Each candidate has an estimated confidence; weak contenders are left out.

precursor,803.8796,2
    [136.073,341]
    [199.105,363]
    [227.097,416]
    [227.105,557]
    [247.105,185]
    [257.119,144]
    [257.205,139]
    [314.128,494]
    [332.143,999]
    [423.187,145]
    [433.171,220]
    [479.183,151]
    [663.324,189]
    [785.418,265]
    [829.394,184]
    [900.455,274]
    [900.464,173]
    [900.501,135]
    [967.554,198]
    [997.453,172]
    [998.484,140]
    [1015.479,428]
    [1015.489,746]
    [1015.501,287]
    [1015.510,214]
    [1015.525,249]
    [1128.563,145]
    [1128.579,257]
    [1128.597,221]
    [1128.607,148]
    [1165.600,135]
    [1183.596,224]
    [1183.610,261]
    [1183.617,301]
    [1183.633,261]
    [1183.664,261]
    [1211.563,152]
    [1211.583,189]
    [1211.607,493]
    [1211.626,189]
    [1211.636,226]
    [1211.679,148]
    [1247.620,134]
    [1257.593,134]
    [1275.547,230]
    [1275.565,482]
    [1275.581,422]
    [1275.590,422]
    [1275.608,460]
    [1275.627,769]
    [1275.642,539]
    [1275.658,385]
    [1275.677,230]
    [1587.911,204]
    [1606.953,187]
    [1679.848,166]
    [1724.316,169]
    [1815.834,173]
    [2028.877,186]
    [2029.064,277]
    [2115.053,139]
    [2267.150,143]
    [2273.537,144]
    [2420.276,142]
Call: RELSWLDDLM(ox)PES
Confidence: 0.90
Close rivals: nothing close
Modifications: oxidation on M10
Error: +6.3 ppm
Intensity explained: 26%
Bond coverage: 5 of 12
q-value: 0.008
Residues whose order the peaks leave open: R1-L6, P11-S13
Assigned peaks: 332.143 (y3), 479.183 (y4), 785.418 (b6), 900.455 (b7), 1015.489 (b8), 1128.563 (b9), 1275.608 (b10), 314.128 (y3-H2O), 997.453 (b8-H2O), 998.484 (b8-NH3), 1211.607 (b10-CH4SO), 1257.593 (b10-H2O), 1247.620 (a10)

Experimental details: The sample is from Homo sapiens. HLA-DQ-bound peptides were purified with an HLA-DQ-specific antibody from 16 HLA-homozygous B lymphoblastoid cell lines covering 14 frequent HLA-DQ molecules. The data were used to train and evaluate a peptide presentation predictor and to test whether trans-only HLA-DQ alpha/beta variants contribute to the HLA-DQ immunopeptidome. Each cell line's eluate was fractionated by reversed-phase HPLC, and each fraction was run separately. Sample preparation did not include digestion with a protease. For these measurements the instrument was TripleTOF 5600.